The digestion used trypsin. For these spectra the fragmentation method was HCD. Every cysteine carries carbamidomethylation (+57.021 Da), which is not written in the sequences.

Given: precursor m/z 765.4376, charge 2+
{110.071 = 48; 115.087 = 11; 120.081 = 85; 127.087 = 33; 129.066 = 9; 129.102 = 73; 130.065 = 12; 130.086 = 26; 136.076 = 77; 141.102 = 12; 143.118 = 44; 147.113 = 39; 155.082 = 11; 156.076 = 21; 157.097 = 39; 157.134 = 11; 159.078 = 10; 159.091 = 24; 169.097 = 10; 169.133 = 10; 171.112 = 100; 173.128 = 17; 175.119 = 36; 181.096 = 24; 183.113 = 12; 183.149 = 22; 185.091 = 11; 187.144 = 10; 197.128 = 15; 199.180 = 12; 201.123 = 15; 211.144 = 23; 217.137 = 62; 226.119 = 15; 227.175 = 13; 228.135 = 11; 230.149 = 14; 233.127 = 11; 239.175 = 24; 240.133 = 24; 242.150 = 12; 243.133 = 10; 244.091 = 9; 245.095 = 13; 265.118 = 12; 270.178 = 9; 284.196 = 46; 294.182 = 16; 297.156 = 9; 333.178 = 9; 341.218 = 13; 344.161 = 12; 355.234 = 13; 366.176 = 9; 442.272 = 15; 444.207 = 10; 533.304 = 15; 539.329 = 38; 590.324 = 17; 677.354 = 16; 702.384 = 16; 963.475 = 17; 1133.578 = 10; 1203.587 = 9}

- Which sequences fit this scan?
  VALLGLGASASGPAAFK
Confidence: 99%

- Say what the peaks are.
  171.112 b2, 120.081 Imm-F, 129.102 y1-H2O, 284.196 b3, 143.118 a2, 147.113 y1, 130.086 y1-NH3, 240.133 internal-PAA, 590.324 y6, 963.475 y11, 677.354 y7, 294.182 y2, 533.304 y5, 226.119 internal-GPA, 341.218 internal-LGLG, 355.234 internal-ALLG, 242.150 internal-LGA, 1133.578 y13, 297.156 internal-GPAA

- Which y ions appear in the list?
  y1, y2, y5, y6, y7, y11 and y13.